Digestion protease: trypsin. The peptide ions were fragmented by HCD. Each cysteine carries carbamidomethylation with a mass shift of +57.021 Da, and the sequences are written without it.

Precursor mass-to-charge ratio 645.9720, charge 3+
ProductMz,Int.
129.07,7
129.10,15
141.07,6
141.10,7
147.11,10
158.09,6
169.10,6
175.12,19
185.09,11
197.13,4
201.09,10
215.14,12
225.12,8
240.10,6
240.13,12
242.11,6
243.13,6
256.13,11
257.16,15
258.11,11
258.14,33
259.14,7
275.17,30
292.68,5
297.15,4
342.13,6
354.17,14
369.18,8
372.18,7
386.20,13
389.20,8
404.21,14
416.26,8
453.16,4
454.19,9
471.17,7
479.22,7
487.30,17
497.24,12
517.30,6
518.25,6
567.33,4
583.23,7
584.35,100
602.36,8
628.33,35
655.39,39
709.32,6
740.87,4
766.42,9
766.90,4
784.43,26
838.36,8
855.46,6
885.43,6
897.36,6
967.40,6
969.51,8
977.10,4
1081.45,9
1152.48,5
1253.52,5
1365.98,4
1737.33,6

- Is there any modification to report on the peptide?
  No modification to report.

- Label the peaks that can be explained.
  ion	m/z
y1 +R	175.12
y4 +AGI	416.26
y5 +A	487.30
y6 +P	584.35
y6²⁺	292.68
y7 +A	655.39
y8 +E	784.43
y9 +A	855.46
y11 +GG	969.51
b2 +SP	185.09
b3 +A	256.13
b6 +PGS	497.24
b8 +PD	709.32
b9 +E	838.36
b10 +E	967.40
b12 +GG	1081.45
b13 +A	1152.48
y1-NH3	158.09
y6-NH3	567.33
y8-H2O	766.42
b6-H2O	479.22
internal GA	129.07
internal PA-CO	141.10
internal PA	169.10
internal AE	201.09
internal GAE-H2O	240.10
internal APA	240.13
internal PGS	242.11
internal GAE	258.11
internal PAAG	297.15
internal PDE	342.13
internal AEAP	369.18
internal PGSPD	454.19
internal PDEE	471.17
internal PGSPDE	583.23

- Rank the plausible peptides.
  * SPAPGSPDEEGGAEAPAAGIR [99%]

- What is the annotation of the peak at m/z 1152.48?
  The signal at m/z 1152.48 corresponds to b13, namely the first 13 residues (SPAPGSPDEEGGA), charge 1+.

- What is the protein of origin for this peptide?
  Synemin (SYNM, O15061), residues 1044 to 1064.

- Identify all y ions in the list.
  y1, y4, y5, y6, y7, y8, y9 and y11.